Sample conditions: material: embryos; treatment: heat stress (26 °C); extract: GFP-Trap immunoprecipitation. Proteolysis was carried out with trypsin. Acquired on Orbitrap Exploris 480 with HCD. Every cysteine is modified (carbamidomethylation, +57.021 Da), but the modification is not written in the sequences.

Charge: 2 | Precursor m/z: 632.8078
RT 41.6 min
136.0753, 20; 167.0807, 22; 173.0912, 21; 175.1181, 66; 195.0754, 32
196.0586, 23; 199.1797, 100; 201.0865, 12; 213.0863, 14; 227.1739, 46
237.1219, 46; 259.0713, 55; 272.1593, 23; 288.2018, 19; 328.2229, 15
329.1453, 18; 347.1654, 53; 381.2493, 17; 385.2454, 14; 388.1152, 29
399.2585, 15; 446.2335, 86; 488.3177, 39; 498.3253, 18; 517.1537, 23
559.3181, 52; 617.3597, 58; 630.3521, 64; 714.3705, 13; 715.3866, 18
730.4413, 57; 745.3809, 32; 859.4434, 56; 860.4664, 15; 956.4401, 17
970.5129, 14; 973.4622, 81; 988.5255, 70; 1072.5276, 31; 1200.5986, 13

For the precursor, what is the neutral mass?
1263.601 Da, i.e. (m/z − 1.00728) × 2.

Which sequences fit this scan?
EM(ox)EELESILR, 99%

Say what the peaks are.
988.5255 -> y8 | 175.1181 -> y1 | 617.3597 -> y5 | 730.4413 -> y6 | 259.0713 -> b2-H2O | 488.3177 -> y4 | 388.1152 -> b3-H2O | 517.1537 -> b4-H2O | 288.2018 -> y2 | 213.0863 -> b2-CH4SO | 970.5129 -> y8-H2O

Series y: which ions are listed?
y1, y2, y4, y5, y6 and y8.